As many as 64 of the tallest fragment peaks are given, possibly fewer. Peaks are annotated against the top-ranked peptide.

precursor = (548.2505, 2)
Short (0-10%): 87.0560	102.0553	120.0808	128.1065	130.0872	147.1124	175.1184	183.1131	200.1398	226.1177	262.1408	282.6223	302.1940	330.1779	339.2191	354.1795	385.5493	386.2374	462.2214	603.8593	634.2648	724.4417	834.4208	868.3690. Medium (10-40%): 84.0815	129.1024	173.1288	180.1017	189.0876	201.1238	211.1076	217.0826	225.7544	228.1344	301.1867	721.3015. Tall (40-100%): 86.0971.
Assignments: y1 147.1124, y2 262.1408, y4 462.2214, y6 634.2648, y7 721.3015, y8 868.3690, b2 228.1344, y1-H2O 129.1024, y1-NH3 130.0872, b2-NH3 211.1076, a2 200.1398, immonium K-NH3 84.0815, immonium L/I 86.0971, immonium N 87.0560, immonium E 102.0553, immonium F 120.0808
Possible identities:
  LNFSGDAEDK [0.99]
Molecular formula: C46H70N12O19; Monoisotopic mass: 1094.4880 Da; Matched intensity: 51%; Cleavages seen: 6 of 9; Protein: Ribonuclease H2 subunit C (Rnaseh2c, Q9CQ18); Organism: Mus musculus; Observed mass: 1094.486 Da

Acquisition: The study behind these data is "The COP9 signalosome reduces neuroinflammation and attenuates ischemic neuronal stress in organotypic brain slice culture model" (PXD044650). Species: Mus musculus. Recorded for this sample: strain: BV2; material: BV2 microglial cells lysate; time: 6 h. Protease used: trypsin. MS used: Q Exactive HF.